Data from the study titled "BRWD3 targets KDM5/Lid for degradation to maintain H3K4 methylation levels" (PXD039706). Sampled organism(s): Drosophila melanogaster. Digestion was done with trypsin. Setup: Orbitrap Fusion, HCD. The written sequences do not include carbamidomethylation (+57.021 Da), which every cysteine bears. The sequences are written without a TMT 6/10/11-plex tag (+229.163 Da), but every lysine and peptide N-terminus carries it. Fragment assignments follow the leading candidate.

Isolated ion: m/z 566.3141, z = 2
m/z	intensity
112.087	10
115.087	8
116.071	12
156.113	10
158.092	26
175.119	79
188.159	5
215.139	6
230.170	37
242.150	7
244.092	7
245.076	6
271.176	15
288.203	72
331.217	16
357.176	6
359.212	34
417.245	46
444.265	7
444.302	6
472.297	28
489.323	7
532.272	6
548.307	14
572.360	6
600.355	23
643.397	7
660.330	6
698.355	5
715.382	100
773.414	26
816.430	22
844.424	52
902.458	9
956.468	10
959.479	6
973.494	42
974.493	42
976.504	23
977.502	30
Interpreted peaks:
ion	m/z
y1 +R	175.119
y2 +L	288.203
y3 +E	417.245
y4 +D	532.272
y5 +Q	660.330
y6 +L	773.414
b1 +E	359.212
b2 +L	472.297
b3 +Q	600.355
b4 +D	715.382
b5 +E	844.424
y1-NH3	158.092
y2-NH3	271.176
b4-NH3	698.355
a1	331.217
a2	444.302
a3	572.360
a5	816.430
int LQ	242.150
int QD	244.092
int DE	245.076
int LQD	357.176
immonium R-NH3	112.087
cleaved tag	230.170
Rank 1: ELQDELR - very high
Mods: only the fixed ones
Formula: C45[13C]4H83N12[15N]O17
Calculated mass: 1130.6134 Da
Precursor mass error: +0.2 ppm
Bonds covered: 6 of 6
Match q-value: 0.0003
Order not shown by the fragments: none